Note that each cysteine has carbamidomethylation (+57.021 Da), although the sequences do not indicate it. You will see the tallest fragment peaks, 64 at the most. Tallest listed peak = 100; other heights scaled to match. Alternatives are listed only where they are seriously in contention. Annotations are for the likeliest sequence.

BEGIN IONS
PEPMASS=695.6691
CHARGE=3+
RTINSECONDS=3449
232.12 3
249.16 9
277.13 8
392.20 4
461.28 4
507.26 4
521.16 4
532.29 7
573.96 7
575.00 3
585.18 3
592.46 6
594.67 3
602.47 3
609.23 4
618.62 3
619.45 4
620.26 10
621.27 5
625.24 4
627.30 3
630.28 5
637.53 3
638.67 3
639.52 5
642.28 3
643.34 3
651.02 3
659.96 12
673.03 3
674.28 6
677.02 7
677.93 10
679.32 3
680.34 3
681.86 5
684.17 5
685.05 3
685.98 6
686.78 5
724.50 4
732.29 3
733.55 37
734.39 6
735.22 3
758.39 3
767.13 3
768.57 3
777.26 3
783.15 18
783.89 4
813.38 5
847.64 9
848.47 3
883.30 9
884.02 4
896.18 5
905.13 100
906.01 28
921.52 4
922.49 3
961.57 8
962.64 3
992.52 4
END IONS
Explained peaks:
- y17(2+), 905.13
- y14(2+), 733.55
- y15(2+), 783.15
- y13(2+), 659.96
- b5, 620.26
- y16(2+), 847.64
- a2, 249.16
- b2, 277.13
- y18(2+), 961.57
- y5, 532.29
- b5 isotope, 621.27
- b4, 521.16
- b3, 392.20
- y4, 461.28
- y2, 232.12
Best hit: YLDEVFTAGHGSLYANDGR 0.98
Elemental formula: C92H133N25O31 | Cleavages seen: 9 of 18 | Order not fixed by the main ion series: T7-Y14, N16-D17, G18-R19

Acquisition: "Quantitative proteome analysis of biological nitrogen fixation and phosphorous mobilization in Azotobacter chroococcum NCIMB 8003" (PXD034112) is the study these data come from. Sample conditions: organism: Azotobacter chroococcum; strain: NCIMB 8003; material: cells. The sample was digested using trypsin. Fragmentation: CID; instrument: Orbitrap Fusion. Fragments were measured at unit resolution, so match them within 0.5 m/z.